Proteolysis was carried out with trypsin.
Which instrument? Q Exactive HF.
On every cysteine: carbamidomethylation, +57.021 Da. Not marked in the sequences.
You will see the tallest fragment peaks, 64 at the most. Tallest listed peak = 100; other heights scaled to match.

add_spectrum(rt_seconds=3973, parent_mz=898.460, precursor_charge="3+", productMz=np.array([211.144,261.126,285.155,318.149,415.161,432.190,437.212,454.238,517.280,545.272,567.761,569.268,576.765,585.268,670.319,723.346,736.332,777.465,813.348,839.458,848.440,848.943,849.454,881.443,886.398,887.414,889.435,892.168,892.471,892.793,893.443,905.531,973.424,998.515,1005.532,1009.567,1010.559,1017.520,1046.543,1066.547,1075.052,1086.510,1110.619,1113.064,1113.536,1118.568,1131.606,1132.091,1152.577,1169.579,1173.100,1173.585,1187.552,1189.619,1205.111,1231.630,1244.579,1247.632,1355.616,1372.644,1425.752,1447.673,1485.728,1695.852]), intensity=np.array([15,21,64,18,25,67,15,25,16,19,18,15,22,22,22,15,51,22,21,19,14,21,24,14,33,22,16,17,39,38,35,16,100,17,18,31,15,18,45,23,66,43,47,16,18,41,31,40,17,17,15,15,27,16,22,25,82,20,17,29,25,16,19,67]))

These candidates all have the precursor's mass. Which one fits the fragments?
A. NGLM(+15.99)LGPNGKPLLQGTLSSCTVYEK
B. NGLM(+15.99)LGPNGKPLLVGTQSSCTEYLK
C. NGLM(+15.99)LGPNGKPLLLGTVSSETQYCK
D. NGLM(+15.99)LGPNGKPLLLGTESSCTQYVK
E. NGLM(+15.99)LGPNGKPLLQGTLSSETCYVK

E

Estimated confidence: 99%
Annotation:
mz,ion
569.268,y4
670.319,y5
886.398,y7
973.424,y8
1086.510,y9
1187.552,y10
1244.579,y11
1372.644,y12
1485.728,y13
1695.852,y15
848.440,y15^2
1046.543,y19^2
1075.052,y20^2
1131.606,y21^2
1205.111,y22^2
285.155,b3
432.190,b4
545.272,b5
998.515,b10
1355.616,y12-NH3
1066.547,y20-NH3^2
415.161,b4-NH3
585.268,b6-NH3
517.280,a5
892.471,p-H2O^3
892.793,p-NH3^3
211.144,internal-PL
261.126,internal-LM(+15.99)
318.149,internal-GLM(+15.99)
848.943,y15^2+i